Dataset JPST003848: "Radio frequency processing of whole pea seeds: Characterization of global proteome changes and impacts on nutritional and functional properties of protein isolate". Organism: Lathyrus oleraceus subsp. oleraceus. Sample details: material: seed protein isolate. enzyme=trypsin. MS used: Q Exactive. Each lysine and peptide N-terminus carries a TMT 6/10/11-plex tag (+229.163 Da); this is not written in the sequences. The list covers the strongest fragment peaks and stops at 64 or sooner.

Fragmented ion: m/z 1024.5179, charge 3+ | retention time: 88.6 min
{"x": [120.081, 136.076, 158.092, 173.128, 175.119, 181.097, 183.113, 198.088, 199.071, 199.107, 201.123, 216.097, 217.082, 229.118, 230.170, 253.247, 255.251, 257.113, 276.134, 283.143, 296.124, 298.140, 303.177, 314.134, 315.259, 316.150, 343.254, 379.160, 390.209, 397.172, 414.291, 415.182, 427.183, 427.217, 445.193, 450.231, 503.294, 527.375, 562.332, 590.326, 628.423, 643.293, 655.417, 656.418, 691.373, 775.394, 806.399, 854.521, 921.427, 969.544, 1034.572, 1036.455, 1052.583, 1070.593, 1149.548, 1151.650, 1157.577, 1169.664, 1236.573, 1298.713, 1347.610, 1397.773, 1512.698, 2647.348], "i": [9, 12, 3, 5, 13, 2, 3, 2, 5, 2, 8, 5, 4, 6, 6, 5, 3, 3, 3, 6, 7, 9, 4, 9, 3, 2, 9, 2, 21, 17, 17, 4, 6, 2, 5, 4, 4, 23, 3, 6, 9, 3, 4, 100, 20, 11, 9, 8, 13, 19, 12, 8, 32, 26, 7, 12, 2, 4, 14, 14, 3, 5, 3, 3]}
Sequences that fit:
  IALEPTDTVEVYFQSLDDDTSISQR: 99%
Mods: only the fixed ones
Intensity explained: 86%
Bonds covered: 21 of 24
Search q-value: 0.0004
Protein: isoleucine--tRNA ligase (KIW84_073892, A0A9D4VQP5)
Species: Pisum sativum
Precursor neutral mass: 3070.532 Da
Residues whose order the peaks leave open: P5-T6, Y12-Q14
What each peak is:
175.12 → y1
303.18 → y2
390.21 → y3
503.29 → y4
590.33 → y5
691.37 → y6
806.40 → y7
921.43 → y8
1036.46 → y9
1149.55 → y10
1236.57 → y11
343.25 → b1
414.29 → b2
527.38 → b3
656.42 → b4
854.52 → b6
969.54 → b7
1070.59 → b8
1169.66 → b9
1298.71 → b10
1397.77 → b11
158.09 → y1-NH3
1347.61 → y12-NH3
1052.58 → b8-H2O
1151.65 → b9-H2O
315.26 → a1
628.42 → a4
173.13 → internal TV-CO
181.10 → internal PT-H2O
183.11 → internal TV-H2O
198.09 → internal QS-H2O
199.07 → internal TD-H2O
199.11 → internal PT
201.12 → internal TV
216.10 → internal QS
217.08 → internal TD
229.12 → internal VE
276.13 → internal FQ
296.12 → internal PTD-H2O
298.14 → internal DTV-H2O
314.13 → internal PTD
316.15 → internal DTV
415.18 → internal PTDT
445.19 → internal DTVE
643.29 → internal PTDTVE
120.08 → immonium F
136.08 → immonium Y
230.17 → intact tag